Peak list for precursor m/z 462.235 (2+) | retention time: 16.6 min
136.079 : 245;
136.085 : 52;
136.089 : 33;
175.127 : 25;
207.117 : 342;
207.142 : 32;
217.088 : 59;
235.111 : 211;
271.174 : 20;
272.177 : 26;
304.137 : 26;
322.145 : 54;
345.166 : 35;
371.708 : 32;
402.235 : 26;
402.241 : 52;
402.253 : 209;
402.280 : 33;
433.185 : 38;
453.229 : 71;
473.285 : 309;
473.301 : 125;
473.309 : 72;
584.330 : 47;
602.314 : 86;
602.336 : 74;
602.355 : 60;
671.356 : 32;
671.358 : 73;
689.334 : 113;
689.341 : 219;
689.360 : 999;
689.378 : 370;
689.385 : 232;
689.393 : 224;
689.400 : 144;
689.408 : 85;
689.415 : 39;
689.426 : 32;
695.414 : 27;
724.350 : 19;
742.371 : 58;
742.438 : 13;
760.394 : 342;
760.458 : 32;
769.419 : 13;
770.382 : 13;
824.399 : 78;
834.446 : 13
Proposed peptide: YASEAGGLR, 99%
Modified residues: none
Molecular formula: C39H62N12O14
Precursor neutral mass: 922.455 Da
Order not shown by the fragments: G6-R9
Assignments:
136.079 : 245 = a1;
136.085 : 52 = unknown;
136.089 : 33 = unknown;
175.127 : 25 = unknown;
207.117 : 342 = a2;
207.142 : 32 = unknown;
217.088 : 59 = unknown;
235.111 : 211 = b2;
271.174 : 20 = y2-NH3;
272.177 : 26 = unknown;
304.137 : 26 = b3-H2O;
322.145 : 54 = b3;
345.166 : 35 = unknown;
371.708 : 32 = y8-H2O²⁺;
402.235 : 26 = unknown;
402.241 : 52 = y4;
402.253 : 209 = unknown;
402.280 : 33 = unknown;
433.185 : 38 = b4-H2O;
453.229 : 71 = prec-H2O²⁺;
473.285 : 309 = y5;
473.301 : 125 = unknown;
473.309 : 72 = unknown;
584.330 : 47 = y6-H2O;
602.314 : 86 = unknown;
602.336 : 74 = y6;
602.355 : 60 = unknown;
671.356 : 32 = y7-H2O;
671.358 : 73 = unknown;
689.334 : 113 = unknown;
689.341 : 219 = unknown;
689.360 : 999 = y7;
689.378 : 370 = unknown;
689.385 : 232 = unknown;
689.393 : 224 = unknown;
689.400 : 144 = unknown;
689.408 : 85 = unknown;
689.415 : 39 = unknown;
689.426 : 32 = unknown;
695.414 : 27 = unknown;
724.350 : 19 = unknown;
742.371 : 58 = y8-H2O;
742.438 : 13 = unknown;
760.394 : 342 = y8;
760.458 : 32 = unknown;
769.419 : 13 = unknown;
770.382 : 13 = unknown;
824.399 : 78 = unknown;
834.446 : 13 = unknown

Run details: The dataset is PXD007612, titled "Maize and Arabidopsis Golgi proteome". Species listed for the study: Arabidopsis thaliana and Zea mays. The study compares the proteomes of ER and Golgi membranes isolated by flotation centrifugation from etiolated maize coleoptiles and young Arabidopsis leaves, focusing on cell wall synthesis enzymes. Maize Golgi membranes were further separated by free-flow electrophoresis into fractions to examine how the proteins are distributed across them. Proteins were subjected to digestion with trypsin. Instrument used: TripleTOF 5600.